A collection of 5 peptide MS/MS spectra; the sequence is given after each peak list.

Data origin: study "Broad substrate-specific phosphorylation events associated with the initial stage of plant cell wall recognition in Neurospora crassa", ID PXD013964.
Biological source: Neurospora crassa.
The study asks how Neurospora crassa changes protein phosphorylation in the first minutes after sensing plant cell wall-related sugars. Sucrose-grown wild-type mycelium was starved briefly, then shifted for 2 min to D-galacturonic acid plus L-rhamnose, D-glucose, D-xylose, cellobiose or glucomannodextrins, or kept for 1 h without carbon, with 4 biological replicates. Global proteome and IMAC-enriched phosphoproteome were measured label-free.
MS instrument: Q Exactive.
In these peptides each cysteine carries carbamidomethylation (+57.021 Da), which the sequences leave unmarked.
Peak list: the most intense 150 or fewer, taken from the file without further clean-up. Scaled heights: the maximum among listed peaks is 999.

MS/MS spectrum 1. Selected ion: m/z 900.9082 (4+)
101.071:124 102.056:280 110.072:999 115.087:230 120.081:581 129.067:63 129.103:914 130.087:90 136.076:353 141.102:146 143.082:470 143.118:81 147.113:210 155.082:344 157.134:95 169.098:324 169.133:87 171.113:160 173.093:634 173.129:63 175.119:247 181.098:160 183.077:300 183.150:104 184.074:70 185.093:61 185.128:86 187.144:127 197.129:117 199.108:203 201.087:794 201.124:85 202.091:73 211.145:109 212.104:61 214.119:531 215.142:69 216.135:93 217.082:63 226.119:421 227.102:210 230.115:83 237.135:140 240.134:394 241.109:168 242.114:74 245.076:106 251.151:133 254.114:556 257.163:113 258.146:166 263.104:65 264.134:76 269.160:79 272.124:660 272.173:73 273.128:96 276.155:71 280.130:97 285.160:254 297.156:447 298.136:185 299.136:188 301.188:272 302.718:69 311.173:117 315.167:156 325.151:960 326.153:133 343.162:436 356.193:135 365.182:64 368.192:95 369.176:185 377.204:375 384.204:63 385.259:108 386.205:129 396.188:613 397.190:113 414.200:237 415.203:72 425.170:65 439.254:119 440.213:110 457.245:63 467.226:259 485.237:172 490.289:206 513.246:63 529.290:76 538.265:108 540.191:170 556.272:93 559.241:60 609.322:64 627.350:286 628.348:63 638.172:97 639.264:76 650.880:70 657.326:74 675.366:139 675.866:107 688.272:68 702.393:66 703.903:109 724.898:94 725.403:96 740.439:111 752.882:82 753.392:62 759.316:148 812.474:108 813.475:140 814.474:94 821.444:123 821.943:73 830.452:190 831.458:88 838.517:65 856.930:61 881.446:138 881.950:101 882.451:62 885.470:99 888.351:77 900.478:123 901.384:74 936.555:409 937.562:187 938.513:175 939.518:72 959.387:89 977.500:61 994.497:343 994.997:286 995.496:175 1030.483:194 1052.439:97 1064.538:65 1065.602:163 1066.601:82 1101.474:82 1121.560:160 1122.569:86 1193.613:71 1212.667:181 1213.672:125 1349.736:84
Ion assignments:
y1+	147.113
y2+	276.155
y3+	377.204
y4+	490.289
y5+	627.350
y6+	740.439
y8+	936.555
y9+	1065.602
y10+	1212.667
y11+	1349.736
y11++	675.366
y12++	724.898
b2+	201.087
b3+	272.124
b4+	343.162
b5+	414.200
b6+	485.237
b7+	556.272
y1-H2O+	129.103
y1-NH3+	130.087
y2-H2O+	258.146
y4-NH3++	237.135
y15-H3PO4++	881.446
y17-H3PO4++	994.497
b2-H2O+	183.077
b3-H2O+	254.114
b4-H2O+	325.151
b5-H2O+	396.188
b6-H2O+	467.226
b7-H2O+	538.265
a1+	102.056
a2+	173.093
a4+	315.167
a5+	386.205
a6+	457.245
internal AA-CO	115.087
internal AP-CO	141.102
internal AA	143.082
internal AP	169.098
internal PV-CO	169.133
internal LT-CO	187.144
internal PV	197.129
internal PE-CO	199.108
internal AAA	214.119
internal LT	215.142
internal ED-CO	217.082
internal PE	227.102
internal ED	245.076
internal IH	251.151
internal EAP-H2O	280.130
internal AAAA	285.160
internal EAP	298.136
internal VHF	384.204
internal EPVI	439.254
internal VHFE	513.246
internal PES(+79.97)ED	638.172
imm. H	110.072
imm. F	120.081
b2+ 13C	202.091
b3+ 13C	273.128
b4-H2O+ 13C	326.153
b5-H2O+ 13C	397.190
b5+ 13C	415.203
y5+ 13C	628.348
y11++ 13C	675.866
y12++ 13C	725.403
y15-H3PO4++ 13C	881.950
y15-H3PO4++ 13C2	882.451
y8+ 13C	937.562
y17-H3PO4++ 13C	994.997
y17-H3PO4++ 13C2	995.496
y9+ 13C	1066.601
y10+ 13C	1213.672
Rank 1: EAAAAAAAEKGEEDEAPES(+79.97)EDVHFEPVIHLTEK via the M+1 peak
Posterior probability: 0.99

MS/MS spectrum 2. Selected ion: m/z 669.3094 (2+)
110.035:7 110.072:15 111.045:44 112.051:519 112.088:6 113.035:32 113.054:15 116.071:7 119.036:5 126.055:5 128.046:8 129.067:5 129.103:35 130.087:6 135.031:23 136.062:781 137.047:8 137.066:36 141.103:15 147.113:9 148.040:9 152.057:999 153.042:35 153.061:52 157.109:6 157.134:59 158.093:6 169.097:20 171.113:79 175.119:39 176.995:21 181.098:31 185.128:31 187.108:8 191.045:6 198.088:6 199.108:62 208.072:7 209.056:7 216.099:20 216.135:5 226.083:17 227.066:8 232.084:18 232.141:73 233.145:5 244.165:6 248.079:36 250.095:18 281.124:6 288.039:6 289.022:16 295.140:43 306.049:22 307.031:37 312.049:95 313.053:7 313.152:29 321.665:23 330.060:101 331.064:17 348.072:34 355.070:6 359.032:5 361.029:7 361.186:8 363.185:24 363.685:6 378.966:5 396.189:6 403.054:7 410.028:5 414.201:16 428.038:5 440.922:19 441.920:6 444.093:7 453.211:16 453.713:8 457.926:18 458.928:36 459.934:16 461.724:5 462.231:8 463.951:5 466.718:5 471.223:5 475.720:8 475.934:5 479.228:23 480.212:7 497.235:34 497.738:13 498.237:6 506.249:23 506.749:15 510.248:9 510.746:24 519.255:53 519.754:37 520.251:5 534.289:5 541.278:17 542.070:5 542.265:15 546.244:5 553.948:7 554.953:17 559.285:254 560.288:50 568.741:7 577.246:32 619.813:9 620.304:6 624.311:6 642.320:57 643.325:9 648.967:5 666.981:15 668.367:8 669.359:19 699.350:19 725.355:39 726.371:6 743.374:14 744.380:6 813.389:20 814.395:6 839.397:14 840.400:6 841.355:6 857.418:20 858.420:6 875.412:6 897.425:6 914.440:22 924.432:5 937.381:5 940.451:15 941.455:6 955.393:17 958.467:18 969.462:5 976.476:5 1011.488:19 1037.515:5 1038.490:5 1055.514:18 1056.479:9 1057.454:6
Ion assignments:
y1+	175.119
y2+	232.141
y3+	361.186
y4+	462.231
y5+	559.285
y7+	841.355
y8+	955.393
y10++	577.246
b2+	185.128
y1-H2O+	157.109
y1-NH3+	158.093
y5-H2O+	541.278
y5-NH3+	542.265
y6-H3PO4+	642.320
y6-H3PO4++	321.665
y7-H3PO4+	743.374
y8-H3PO4+	857.418
y8-H2O+	937.381
y9-H3PO4+	958.467
y10-H3PO4+	1055.514
y10-NH3++	568.741
a2+	157.134
imm. R-NH3	112.088
y2+ 13C	233.145
y5+ 13C	560.288
y6-H3PO4+ 13C	643.325
y7-H3PO4+ 13C	744.380
y8-H3PO4+ 13C	858.420
Rank 1: IAPTNTT(+79.97)PTEGR
Posterior probability: 0.98

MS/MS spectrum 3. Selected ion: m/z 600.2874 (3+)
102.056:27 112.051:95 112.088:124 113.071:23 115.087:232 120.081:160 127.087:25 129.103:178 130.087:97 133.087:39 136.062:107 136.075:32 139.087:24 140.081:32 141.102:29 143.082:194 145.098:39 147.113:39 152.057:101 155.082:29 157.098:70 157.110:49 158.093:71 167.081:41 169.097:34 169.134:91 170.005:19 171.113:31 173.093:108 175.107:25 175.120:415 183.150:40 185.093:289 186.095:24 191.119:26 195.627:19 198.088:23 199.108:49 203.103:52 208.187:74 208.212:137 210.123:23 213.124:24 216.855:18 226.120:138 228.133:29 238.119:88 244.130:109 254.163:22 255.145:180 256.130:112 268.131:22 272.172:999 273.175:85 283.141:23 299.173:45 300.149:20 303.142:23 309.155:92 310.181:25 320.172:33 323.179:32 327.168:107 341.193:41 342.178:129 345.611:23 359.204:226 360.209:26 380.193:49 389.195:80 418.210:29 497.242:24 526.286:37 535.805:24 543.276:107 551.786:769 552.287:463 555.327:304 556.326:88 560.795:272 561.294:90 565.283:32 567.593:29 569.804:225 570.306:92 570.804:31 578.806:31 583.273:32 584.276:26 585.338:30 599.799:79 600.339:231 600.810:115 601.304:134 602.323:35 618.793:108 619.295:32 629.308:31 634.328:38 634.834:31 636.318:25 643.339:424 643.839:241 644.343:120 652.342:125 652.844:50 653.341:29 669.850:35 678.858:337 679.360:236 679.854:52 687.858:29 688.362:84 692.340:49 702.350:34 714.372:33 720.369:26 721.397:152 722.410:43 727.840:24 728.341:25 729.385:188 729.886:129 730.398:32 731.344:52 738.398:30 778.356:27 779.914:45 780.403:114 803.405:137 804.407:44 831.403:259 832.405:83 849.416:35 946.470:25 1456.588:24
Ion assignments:
y1+	175.120
y3+	359.204
y5+	555.327
y11++	618.793
y13++	727.840
y14++	778.356
b2+	143.082
b3+	244.130
y1-H2O+	157.110
y1-NH3+	158.093
y3-H2O+	341.193
y3-NH3+	342.178
y7-H3PO4+	721.397
y10-H3PO4++	526.286
y11-H3PO4++	569.804
y12-H3PO4++	643.339
y13-H3PO4++	678.858
y14-H3PO4++	729.385
y15-H3PO4++	779.914
b3-H2O+	226.120
b4-H2O+	327.168
b15-H3PO4++	720.369
a2+	115.087
internal SSSR	418.210
imm. R-NH3	112.088
imm. F	120.081
y3+ 13C	360.209
y5+ 13C	556.326
y11-H3PO4++ 13C	570.306
y11-H3PO4++ 13C2	570.804
y11++ 13C	619.295
y12-H3PO4++ 13C	643.839
y12-H3PO4++ 13C2	644.343
y13-H3PO4++ 13C	679.360
y13-H3PO4++ 13C2	679.854
y7-H3PO4+ 13C	722.410
y13++ 13C	728.341
y14-H3PO4++ 13C	729.886
y14-H3PO4++ 13C2	730.398
Rank 1: AATTAFSSSRPS(+79.97)PVPSR
Posterior probability: 0.90

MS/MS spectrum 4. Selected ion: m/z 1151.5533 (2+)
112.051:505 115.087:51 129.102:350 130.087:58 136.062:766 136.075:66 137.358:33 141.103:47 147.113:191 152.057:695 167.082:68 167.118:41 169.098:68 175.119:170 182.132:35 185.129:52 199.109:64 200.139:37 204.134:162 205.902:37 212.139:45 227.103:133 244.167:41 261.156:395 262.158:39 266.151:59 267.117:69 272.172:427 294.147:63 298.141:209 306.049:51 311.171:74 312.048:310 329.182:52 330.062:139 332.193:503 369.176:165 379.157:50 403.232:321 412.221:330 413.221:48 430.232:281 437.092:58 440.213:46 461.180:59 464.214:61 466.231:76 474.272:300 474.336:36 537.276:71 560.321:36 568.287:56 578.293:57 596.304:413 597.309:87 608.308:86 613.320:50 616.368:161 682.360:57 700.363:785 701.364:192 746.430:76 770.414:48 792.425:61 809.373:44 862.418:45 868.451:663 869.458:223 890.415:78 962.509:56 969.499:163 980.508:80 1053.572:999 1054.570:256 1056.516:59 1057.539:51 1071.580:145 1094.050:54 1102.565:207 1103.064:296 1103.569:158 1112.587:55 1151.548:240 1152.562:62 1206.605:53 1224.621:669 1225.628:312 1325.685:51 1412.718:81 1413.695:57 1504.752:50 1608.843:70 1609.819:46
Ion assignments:
y1+	147.113
y2+	204.134
y3+	261.156
y4+	332.193
y5+	403.232
y6+	474.272
y8+	700.363
y10+	868.451
y11+	969.499
y14+	1224.621
y15+	1325.685
b2+	200.139
b3+	329.182
b4+	430.232
y1-H2O+	129.102
y1-NH3+	130.087
y8-H2O+	682.360
y14-H2O+	1206.605
b2-H2O+	182.132
b3-H2O+	311.171
b4-H2O+	412.221
b6-H3PO4+	596.304
b8-H3PO4+	792.425
b10-H3PO4+	980.508
b16-H3PO4+	1504.752
prec-H3PO4++	1102.565
prec++	1151.548
internal PA-CO	141.103
internal PA	169.098
internal TP	199.109
internal PE	227.103
internal PAP	266.151
internal APE	298.141
internal APEA	369.176
internal PEAAA	440.213
internal PS(+79.97)PV	461.180
internal PAPEA	466.231
y3+ 13C	262.158
b4-H2O+ 13C	413.221
b6-H3PO4+ 13C	597.309
y8+ 13C	701.364
y10+ 13C	869.458
prec-H3PO4++ 13C	1103.064
prec-H3PO4++ 13C2	1103.569
y14+ 13C	1225.628
Rank 1: KAETPS(+79.97)PVSTPASTPAPEAAAGGK
Posterior probability: 0.90
Alternative assignments: KAET(+79.97)PSPVSTPASTPAPEAAAGGK (prob. 0.05)

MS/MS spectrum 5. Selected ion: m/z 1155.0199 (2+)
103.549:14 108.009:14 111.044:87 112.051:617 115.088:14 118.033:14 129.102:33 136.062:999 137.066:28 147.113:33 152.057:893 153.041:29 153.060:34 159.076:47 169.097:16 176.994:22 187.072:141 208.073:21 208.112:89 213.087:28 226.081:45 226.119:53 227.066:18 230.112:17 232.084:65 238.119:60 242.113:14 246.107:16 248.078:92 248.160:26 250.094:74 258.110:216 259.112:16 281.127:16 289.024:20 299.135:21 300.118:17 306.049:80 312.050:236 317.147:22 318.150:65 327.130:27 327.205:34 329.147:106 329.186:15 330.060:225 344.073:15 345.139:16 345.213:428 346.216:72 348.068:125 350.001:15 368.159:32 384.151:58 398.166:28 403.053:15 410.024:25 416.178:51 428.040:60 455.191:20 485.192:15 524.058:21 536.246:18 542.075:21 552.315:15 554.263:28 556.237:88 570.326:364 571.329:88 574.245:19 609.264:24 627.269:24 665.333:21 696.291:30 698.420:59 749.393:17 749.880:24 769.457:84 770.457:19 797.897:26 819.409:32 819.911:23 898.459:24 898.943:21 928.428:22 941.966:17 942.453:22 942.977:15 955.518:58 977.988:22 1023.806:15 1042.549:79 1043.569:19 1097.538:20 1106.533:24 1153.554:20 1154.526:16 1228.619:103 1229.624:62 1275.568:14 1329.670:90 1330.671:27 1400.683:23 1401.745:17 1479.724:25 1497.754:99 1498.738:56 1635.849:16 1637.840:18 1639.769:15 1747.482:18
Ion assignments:
y1+	147.113
y2+	248.160
y3+	345.213
y5+	570.326
y6+	698.420
y7+	769.457
y9+	955.518
y10+	1042.549
y12+	1228.619
y13+	1329.670
y13++	665.333
y14+	1400.683
y15+	1497.754
y15++	749.393
b2+	187.072
b3+	258.110
b4+	329.147
b5+	416.178
b7+	574.245
y1-H2O+	129.102
y3-H2O+	327.205
y5-H2O+	552.315
y15-H2O+	1479.724
y17-H3PO4+	1637.840
y17-H3PO4++	819.409
y19-H3PO4++	898.459
y20-H3PO4++	941.966
b5-H2O+	398.166
b6-H2O+	455.191
b7-H2O+	556.237
b8-H2O+	627.269
a2+	159.076
a3+	230.112
internal SGT	246.107
internal ASGT	317.147
internal EAK	329.186
internal SGEA	345.139
b3+ 13C	259.112
y3+ 13C	346.216
y5+ 13C	571.329
y7+ 13C	770.457
y17-H3PO4++ 13C	819.911
y20-H3PO4++ 13C	942.453
y10+ 13C	1043.569
y12+ 13C	1229.624
y13+ 13C	1330.671
y15+ 13C	1498.738
Rank 1: DAAASGTAS(+79.97)PATGESGEAKPQPTK
Posterior probability: 0.99